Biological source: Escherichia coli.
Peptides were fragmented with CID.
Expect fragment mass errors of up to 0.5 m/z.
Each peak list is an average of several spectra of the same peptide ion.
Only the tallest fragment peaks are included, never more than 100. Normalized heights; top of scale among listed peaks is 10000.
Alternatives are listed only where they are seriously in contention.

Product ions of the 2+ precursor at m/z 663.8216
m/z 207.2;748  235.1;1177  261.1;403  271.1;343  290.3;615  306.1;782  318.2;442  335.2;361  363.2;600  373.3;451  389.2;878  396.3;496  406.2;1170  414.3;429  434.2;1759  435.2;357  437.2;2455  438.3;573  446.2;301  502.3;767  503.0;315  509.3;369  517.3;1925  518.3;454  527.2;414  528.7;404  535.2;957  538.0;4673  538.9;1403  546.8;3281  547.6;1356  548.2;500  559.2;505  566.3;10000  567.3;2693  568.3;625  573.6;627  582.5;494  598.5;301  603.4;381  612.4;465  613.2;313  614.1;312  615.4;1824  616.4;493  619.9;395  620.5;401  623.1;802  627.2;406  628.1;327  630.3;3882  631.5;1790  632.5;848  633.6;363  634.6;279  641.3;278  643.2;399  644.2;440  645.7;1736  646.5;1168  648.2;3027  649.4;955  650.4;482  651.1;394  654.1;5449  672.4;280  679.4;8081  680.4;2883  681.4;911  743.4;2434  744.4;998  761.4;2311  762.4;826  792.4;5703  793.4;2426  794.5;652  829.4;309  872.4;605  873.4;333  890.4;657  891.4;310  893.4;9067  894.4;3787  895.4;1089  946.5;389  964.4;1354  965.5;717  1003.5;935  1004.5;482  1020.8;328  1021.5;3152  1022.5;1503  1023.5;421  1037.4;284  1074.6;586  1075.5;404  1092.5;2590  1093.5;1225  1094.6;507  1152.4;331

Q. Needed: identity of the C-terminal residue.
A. Arginine, R.

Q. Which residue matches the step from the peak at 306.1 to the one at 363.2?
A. The difference is 57.1, which corresponds to glycine (G), residue mass 57.0.

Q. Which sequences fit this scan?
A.
  YAAGATLIEM[Oxidation]DR (0.99)

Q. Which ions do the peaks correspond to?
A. y3 +M[Oxidation]DR (437.2), y4 +E (566.3), y5 +I (679.4), y6 +L (792.4), y7 +T (893.4), y8 +A (964.4), y9 +G (1021.5), y10 +A (1092.5), y10(2+) (546.8), b2 +YA (235.1), b3 +A (306.1), b4 +G (363.2), b5 +A (434.2), b6 +T (535.2), b7 +L (648.2), b8 +I (761.4), b9 +E (890.4), b10 +M[Oxidation] (1037.4), y4-H2O (548.2), y8-H2O (946.5), y9-H2O (1003.5), y10-H2O (1074.6), b6-H2O (517.3), b7-H2O (630.3), b8-H2O (743.4), b9-H2O (872.4), a2 (207.2), a4 (335.2), a5 (406.2), b5 isotope (435.2), y3 isotope (438.3), b6-H2O isotope (518.3), y4 isotope (567.3), y5 isotope (680.4), b8-H2O isotope (744.4), b8 isotope (762.4), y6 isotope (793.4), b9-H2O isotope (873.4), b9 isotope (891.4), y7 isotope (894.4), y8 isotope (965.5), y9 isotope (1022.5), y10 isotope (1093.5)

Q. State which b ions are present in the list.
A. b2, b3, b4, b5, b6, b7, b8, b9 and b10.

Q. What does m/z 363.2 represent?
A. At m/z 363.2: b4, corresponding to the first 4 residues (YAAG), charge 1+.

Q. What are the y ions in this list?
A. y3, y4, y5, y6, y7, y8, y9 and y10.

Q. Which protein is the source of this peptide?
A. Ribosomal RNA small subunit methyltransferase D (rsmD, P0ADX9), residues 74 to 85.